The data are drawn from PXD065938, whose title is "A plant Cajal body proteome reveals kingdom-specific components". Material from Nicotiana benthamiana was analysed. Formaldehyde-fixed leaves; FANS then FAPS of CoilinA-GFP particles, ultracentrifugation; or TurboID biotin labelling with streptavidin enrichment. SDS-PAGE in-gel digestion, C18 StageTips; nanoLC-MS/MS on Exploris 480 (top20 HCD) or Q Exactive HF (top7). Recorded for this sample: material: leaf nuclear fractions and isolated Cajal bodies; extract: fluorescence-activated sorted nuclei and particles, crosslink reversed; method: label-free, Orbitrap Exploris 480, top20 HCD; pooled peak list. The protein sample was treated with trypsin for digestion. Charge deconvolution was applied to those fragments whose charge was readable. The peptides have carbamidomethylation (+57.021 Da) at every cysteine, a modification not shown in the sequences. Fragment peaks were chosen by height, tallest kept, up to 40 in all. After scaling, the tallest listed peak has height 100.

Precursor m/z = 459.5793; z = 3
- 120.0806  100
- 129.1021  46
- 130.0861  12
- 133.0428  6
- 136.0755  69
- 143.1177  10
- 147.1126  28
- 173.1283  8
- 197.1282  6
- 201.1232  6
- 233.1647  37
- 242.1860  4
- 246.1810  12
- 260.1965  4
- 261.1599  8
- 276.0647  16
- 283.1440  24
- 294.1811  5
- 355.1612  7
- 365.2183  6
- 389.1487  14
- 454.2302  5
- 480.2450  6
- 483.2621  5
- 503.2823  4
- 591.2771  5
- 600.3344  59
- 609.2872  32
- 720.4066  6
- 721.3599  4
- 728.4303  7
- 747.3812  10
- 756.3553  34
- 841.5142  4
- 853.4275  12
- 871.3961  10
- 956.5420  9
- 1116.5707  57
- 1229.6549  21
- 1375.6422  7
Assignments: y1 (147.11), y2 (246.18), y5 (503.28), y6 (600.33), y7 (728.43), y8 (841.51), y9 (956.54), y10 (1116.57), y11 (1229.65), b2 (261.16), y1-H2O (129.10), y1-NH3 (130.09), a2 (233.16), LK internal (242.19), CD internal (276.06), PGAE internal (355.16), LCD internal (389.15), PGAEV internal (454.23), imm(F) (120.08), imm(C(cam)) (133.04)
Top candidate: FLCDLKPGAEVK - near certain, 99%
Formula: C62H101N15O18S
Calculated mass: 1375.7170 Da
Precursor error: -0.7 ppm
Matched intensity: 63%
Cleavages seen: 9 of 11
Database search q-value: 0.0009
Precursor neutral mass: 1375.716 Da
Order taken from the database: G8-E10